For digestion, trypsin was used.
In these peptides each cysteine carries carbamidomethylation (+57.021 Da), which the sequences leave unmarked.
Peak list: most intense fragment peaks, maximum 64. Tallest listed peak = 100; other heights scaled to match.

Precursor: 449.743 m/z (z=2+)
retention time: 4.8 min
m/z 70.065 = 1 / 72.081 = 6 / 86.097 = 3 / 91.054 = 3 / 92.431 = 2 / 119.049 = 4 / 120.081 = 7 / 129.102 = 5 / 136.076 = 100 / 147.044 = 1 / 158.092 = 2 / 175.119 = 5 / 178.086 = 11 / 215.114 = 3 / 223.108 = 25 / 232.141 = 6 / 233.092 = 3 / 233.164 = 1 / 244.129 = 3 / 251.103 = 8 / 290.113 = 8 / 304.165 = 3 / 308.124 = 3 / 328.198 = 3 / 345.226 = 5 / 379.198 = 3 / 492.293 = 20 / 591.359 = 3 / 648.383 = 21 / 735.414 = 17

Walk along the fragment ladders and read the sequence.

The precursor at m/z 449.743, charge 2+, has a neutral mass of 897.471 Da.

y series, C-terminal end first, starting from the mass of water plus a proton (19.018):
y1 175.119: +156.101 = R
y2 232.141: +57.022 = G
y3 345.226: +113.085 = L/I
y4 492.293: +147.067 = F
y5 591.359: +99.066 = V
y6 648.383: +57.024 = G
y7 735.414: +87.031 = S
Delta mass, final y ion to intact peptide (MH+): 163.06 = Y

For the b series, read from the N-terminus and start from a proton (1.007):
b2 251.103: +250.096 = a gap, perhaps S + Y
b3 308.124: +57.021 = G

Peptide match YSGVFLGR; calc. mass 897.471 Da. The steps do not tell L from I, so the letters chosen there are not shown by the ladders.

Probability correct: 99%
Fragment ions:
175.119: y1
232.141: y2
345.226: y3
492.293: y4
591.359: y5
648.383: y6
735.414: y7
251.103: b2
308.124: b3
158.092: y1-NH3
215.114: y2-NH3
328.198: y3-NH3
233.092: b2-H2O
290.113: b3-H2O
223.108: a2
244.129: SGV internal
304.165: GVF internal
72.081: V immonium
86.097: L/I immonium
120.081: F immonium
136.076: Y immonium